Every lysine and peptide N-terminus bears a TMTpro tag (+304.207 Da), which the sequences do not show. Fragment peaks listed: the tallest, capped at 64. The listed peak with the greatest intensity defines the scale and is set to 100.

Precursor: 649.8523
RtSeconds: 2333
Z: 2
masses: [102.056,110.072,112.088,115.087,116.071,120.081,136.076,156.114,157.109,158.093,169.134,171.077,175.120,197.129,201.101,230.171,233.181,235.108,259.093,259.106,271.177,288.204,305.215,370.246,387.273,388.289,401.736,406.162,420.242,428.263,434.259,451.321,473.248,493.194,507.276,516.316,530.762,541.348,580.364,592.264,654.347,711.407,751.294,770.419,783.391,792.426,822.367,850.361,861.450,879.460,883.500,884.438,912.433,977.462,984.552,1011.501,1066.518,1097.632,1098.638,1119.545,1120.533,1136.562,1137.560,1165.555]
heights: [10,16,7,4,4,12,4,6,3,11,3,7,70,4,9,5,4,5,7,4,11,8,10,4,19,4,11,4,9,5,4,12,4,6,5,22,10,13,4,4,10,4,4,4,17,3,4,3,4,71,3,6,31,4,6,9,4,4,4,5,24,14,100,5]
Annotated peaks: 175.120: y1, 288.204: y2, 387.273: y3, 516.316: y4, 879.460: y7, 420.242: b1, 654.347: b3, 783.391: b4, 912.433: b5, 1011.501: b6, 157.109: y1-H2O, 158.093: y1-NH3, 271.177: y2-NH3, 370.246: y3-NH3, 861.450: y7-H2O, 884.438: a5, 235.108: AY internal, 259.093: EE internal, 493.194: AYEE internal, 102.056: immonium E, 112.088: immonium R-NH3, 136.076: immonium Y, 305.215: intact tag
Leading candidate: DAYEEVIR
Confidence in the match: possible
Close rivals: DAYEEIVR, unlikely

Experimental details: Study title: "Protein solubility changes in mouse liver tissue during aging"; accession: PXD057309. The sample derives from Mus musculus. Recorded for this sample: run type: fraction series; material: liver; fraction: 22. Digested with trypsin. The instrument was Orbitrap Exploris 480, and the fragmentation method was HCD.